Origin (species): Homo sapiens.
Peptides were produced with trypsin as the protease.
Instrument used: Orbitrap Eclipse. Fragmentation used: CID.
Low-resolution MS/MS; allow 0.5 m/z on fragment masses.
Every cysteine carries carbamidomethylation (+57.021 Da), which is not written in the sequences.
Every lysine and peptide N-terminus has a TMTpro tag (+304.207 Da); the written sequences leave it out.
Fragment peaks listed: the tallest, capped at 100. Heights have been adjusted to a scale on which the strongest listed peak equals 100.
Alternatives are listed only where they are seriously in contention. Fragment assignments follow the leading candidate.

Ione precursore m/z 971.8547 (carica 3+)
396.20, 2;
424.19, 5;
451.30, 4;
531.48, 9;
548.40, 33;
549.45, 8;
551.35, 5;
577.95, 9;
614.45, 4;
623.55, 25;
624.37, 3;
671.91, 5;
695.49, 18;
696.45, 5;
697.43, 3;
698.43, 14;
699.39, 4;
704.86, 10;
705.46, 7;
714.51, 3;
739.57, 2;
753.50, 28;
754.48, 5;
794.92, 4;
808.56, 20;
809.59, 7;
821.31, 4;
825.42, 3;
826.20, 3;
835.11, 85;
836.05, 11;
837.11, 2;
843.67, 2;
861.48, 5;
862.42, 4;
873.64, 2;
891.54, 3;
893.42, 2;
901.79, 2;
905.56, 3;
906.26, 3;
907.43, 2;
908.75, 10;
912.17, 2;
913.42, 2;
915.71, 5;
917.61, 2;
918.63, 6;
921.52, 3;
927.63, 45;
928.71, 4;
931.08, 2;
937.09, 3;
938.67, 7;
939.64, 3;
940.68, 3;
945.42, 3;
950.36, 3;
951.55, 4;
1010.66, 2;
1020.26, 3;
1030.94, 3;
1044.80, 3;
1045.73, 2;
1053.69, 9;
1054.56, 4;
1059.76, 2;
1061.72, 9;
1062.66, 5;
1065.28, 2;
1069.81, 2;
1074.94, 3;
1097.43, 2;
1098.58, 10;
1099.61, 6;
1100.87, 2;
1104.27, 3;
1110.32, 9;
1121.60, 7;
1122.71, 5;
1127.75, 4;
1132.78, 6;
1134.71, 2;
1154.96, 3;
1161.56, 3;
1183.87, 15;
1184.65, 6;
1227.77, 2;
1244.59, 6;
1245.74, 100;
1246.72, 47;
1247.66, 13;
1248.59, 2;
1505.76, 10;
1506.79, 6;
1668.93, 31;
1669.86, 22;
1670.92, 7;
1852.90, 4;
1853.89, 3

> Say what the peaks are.
y1	451.30
y2	548.40
y3	695.49
y4	808.56
y7	1061.72
y7++	531.48
y9	1245.74
y10++	704.86
y12	1668.93
y13++	908.75
b5	825.42
b6	938.67
b7	1098.58
b10	1505.76
b10++	753.50
b13	1852.90
b16++	1053.69
b17++	1110.32
b18++	1183.87
b6-NH3	921.52
y9++ or b8++	623.55
y12++ or b11++	835.11
y2 13C	549.45
y3 13C	696.45
y4 13C	809.59
b6 13C	939.64
y7 13C	1062.66
b7 13C	1099.61
y9 13C	1246.72
b10 13C	1506.79
y12 13C	1669.86
b13 13C	1853.89

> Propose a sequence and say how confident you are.
SGTFQLCFPYYPSPGVLFPK
Posterior probability: 99%

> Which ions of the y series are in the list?
y1, y2, y3, y4, y7, y9, y10, y12 and y13.